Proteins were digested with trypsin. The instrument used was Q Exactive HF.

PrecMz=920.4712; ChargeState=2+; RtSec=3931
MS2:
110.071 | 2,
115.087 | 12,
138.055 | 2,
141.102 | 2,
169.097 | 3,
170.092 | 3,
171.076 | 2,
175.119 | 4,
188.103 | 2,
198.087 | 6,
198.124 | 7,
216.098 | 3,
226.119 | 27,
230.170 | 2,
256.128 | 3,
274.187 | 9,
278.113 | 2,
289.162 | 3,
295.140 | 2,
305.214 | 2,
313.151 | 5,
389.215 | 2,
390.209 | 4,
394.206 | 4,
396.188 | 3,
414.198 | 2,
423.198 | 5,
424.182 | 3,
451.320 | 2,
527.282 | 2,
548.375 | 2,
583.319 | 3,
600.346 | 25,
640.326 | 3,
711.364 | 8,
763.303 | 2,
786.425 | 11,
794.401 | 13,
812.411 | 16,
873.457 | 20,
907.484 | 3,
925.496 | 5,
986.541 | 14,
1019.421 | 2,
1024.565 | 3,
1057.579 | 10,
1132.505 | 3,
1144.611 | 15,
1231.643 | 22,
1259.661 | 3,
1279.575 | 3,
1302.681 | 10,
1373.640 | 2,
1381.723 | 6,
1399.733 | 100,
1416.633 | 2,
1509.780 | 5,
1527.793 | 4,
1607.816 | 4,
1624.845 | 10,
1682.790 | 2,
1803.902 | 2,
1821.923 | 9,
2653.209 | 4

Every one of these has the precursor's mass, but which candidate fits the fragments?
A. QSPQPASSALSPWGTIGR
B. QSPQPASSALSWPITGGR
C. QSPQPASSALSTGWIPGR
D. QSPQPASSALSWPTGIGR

Option B. Matched b and y ions by option: 13 for A, 16 for B, 13 for C and 14 for D.

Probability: 0.99
Annotated peaks:
175.119 → y1
289.162 → y3
390.209 → y4
600.346 → y6
786.425 → y7
873.457 → y8
986.541 → y9
1057.579 → y10
1144.611 → y11
1231.643 → y12
1302.681 → y13
1399.733 → y14
1527.793 → y15
1624.845 → y16
216.098 → b2
313.151 → b3
583.319 → y6-NH3
1381.723 → y14-H2O
1509.780 → y15-H2O
1607.816 → y16-NH3
198.087 → b2-H2O
295.140 → b3-H2O
423.198 → b4-H2O
424.182 → b4-NH3
188.103 → a2
141.102 → int PA-CO
169.097 → int PA
198.124 → int PQ-CO
226.119 → int PQ
256.128 → int PAS
394.206 → int PQPA
414.198 → int PASSA
527.282 → int PASSAL